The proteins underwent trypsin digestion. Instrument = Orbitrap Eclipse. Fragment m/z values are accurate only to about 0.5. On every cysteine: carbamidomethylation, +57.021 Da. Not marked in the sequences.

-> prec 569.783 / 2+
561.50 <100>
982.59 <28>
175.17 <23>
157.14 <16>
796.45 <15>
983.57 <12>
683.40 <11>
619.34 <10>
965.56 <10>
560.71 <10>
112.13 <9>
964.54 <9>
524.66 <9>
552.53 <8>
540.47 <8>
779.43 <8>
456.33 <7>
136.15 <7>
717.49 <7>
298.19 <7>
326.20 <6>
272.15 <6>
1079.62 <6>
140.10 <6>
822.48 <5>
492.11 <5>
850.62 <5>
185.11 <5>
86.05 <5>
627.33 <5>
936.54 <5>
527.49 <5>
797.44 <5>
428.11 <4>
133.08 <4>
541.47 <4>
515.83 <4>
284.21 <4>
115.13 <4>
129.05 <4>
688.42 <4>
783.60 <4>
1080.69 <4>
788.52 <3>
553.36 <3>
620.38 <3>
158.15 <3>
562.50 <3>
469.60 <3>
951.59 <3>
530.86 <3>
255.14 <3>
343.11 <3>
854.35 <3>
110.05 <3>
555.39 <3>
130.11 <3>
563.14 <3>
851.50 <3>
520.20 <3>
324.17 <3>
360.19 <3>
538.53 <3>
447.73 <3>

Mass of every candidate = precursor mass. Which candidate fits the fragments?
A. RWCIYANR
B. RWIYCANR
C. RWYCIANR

Answer: B
Matches (b and y ions) = 9 for A, 13 for B and 9 for C.

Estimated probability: 0.99
Ion assignments: imm. Y at 136.15 | y1-H2O at 157.14 | y1 at 175.17 | y2-NH3 at 272.15 | b2-NH3 at 326.20 | y3 at 360.19 | b3 at 456.33 | y4 at 520.20 | precursor-H2O 2+ at 560.71 | b4 at 619.34 | b4 isotope at 620.38 | y5 at 683.40 | y6 at 796.45 | y6 isotope at 797.44 | a6 at 822.48 | a7 at 936.54 | b7 at 964.54 | y7-NH3 at 965.56 | y7 at 982.59 | y7 isotope at 983.57